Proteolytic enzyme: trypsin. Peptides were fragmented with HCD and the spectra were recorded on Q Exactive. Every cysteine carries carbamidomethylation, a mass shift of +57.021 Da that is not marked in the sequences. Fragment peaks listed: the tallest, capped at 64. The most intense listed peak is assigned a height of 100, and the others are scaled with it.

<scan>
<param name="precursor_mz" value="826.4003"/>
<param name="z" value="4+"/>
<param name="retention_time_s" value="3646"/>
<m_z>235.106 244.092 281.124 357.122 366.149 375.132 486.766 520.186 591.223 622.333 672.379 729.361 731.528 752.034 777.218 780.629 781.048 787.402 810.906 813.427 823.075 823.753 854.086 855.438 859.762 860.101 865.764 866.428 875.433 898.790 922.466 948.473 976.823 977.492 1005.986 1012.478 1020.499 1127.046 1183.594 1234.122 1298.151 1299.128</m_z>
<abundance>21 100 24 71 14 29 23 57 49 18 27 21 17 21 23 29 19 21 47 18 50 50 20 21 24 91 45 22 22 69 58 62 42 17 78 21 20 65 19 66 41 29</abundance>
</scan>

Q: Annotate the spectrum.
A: 235.106 YA internal, 244.092 b2, 357.122 b3-H2O, 366.149 MYA internal, 375.132 b3, 486.766 y9++, 520.186 b4-H2O, 591.223 b5-H2O, 622.333 y11++, 672.379 y6, 787.402 y7, 810.906 y14++, 823.075 y20+++, 865.764 y21+++, 866.428 y15-NH3++, 898.790 y22+++, 922.466 y23+++, 948.473 y16++, 976.823 y24+++, 1005.986 y17++, 1020.499 y25+++, 1127.046 y18++, 1183.594 y19++, 1234.122 y20++, 1298.151 y21++

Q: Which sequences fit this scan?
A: ENMYAVQTLK(+114.04)DFQYVDRDGKDQGVNVR
Conf.: confident, 99%
Not ruled out: none close

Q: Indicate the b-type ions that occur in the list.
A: b2 and b3.

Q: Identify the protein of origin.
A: Epsin-1 (Epn1, Q80VP1), residues 98 to 124.

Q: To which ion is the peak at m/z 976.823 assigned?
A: Ion: y24+++. m/z: 976.823. Corresponds to the last 24 residues (YAVQTLKDFQYVDRDGKDQGVNVR), charge 3+.

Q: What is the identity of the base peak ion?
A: m/z 244.092 is labelled b2, which refers to the first 2 residues (EN), charge 1+.